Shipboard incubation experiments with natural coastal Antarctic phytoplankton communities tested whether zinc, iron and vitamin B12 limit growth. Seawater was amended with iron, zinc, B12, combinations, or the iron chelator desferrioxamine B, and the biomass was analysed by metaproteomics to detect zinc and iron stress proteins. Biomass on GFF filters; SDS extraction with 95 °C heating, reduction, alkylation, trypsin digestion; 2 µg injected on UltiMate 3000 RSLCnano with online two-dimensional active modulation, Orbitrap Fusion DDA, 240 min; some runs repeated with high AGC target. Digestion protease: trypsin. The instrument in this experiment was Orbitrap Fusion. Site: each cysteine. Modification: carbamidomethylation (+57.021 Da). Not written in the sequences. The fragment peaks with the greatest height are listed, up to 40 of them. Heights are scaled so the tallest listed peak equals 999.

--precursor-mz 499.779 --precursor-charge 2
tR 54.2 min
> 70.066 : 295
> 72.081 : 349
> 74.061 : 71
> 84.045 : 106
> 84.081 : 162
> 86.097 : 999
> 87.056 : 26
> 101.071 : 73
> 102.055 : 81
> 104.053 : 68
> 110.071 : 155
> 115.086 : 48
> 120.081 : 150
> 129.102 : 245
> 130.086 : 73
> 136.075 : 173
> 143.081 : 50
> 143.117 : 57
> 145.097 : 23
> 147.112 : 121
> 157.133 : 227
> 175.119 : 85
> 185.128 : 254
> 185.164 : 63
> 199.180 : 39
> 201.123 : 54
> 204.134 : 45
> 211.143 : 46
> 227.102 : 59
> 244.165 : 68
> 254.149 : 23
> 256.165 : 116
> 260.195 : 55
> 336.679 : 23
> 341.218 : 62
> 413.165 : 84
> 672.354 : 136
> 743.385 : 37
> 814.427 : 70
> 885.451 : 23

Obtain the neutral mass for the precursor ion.
The neutral mass is 997.543 Da, from (m/z − 1.00728) × 2.

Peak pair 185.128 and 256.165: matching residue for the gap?
A residue mass of 71.037, that of alanine (A), matches the observed gap of 71.037.

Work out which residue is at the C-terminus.
K (lysine).

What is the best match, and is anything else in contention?
LAAAPEADLK [secure]

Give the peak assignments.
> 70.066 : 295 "Imm-P"
> 72.081 : 349 "?"
> 74.061 : 71 "?"
> 84.045 : 106 "Imm-E-H2O"
> 84.081 : 162 "Imm-K-NH3"
> 86.097 : 999 "Imm-L/I"
> 87.056 : 26 "?"
> 101.071 : 73 "?"
> 102.055 : 81 "Imm-E"
> 104.053 : 68 "?"
> 110.071 : 155 "?"
> 115.086 : 48 "internal AA-CO"
> 120.081 : 150 "?"
> 129.102 : 245 "y1-H2O"
> 130.086 : 73 "y1-NH3"
> 136.075 : 173 "?"
> 143.081 : 50 "internal AA"
> 143.117 : 57 "?"
> 145.097 : 23 "?"
> 147.112 : 121 "y1"
> 157.133 : 227 "a2"
> 175.119 : 85 "?"
> 185.128 : 254 "b2"
> 185.164 : 63 "?"
> 199.180 : 39 "?"
> 201.123 : 54 "?"
> 204.134 : 45 "?"
> 211.143 : 46 "?"
> 227.102 : 59 "internal PE"
> 244.165 : 68 "?"
> 254.149 : 23 "?"
> 256.165 : 116 "b3"
> 260.195 : 55 "y2"
> 336.679 : 23 "y6^2"
> 341.218 : 62 "?"
> 413.165 : 84 "internal PEAD"
> 672.354 : 136 "y6"
> 743.385 : 37 "y7"
> 814.427 : 70 "y8"
> 885.451 : 23 "?"

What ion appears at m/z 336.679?
It is y6^2 at m/z 336.679: the last 6 residues (PEADLK), charge 2+.

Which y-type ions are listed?
y1, y2, y6, y7 and y8.

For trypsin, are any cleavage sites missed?
None present.